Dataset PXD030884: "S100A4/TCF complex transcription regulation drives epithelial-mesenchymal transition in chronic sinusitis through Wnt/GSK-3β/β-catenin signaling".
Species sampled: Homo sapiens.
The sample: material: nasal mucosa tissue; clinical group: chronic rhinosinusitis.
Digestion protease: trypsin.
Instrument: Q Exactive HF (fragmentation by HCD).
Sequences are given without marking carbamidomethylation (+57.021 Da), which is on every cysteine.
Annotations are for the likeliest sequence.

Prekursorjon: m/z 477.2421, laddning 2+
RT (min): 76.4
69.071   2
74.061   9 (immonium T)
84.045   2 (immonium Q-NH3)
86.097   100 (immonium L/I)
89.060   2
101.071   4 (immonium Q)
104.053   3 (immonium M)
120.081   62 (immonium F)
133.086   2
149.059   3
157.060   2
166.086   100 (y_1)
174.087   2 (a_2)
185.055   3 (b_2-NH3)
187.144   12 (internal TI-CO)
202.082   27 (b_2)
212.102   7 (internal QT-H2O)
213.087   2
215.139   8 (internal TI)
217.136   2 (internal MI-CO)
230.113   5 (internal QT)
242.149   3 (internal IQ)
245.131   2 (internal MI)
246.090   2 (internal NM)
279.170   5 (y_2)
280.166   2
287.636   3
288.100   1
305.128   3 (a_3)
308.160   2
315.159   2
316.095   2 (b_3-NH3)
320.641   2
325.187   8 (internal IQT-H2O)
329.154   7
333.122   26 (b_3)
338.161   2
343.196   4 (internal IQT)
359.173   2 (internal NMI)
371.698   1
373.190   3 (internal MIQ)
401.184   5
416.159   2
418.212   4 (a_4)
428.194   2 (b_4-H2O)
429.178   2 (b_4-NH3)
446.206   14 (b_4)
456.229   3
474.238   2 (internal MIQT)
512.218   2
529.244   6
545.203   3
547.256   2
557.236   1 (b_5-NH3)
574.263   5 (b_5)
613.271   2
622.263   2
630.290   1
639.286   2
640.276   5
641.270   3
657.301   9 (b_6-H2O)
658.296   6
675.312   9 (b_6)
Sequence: SNMIQTIF
Probability: 99%
Modifications: none | Precursor mass error: +0.9 ppm | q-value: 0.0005 | Protein: Tenascin (TNC, P24821) | Residues: 1964-1971 | Observed mass: 952.470 Da | Cleavage: one end was not made by the enzyme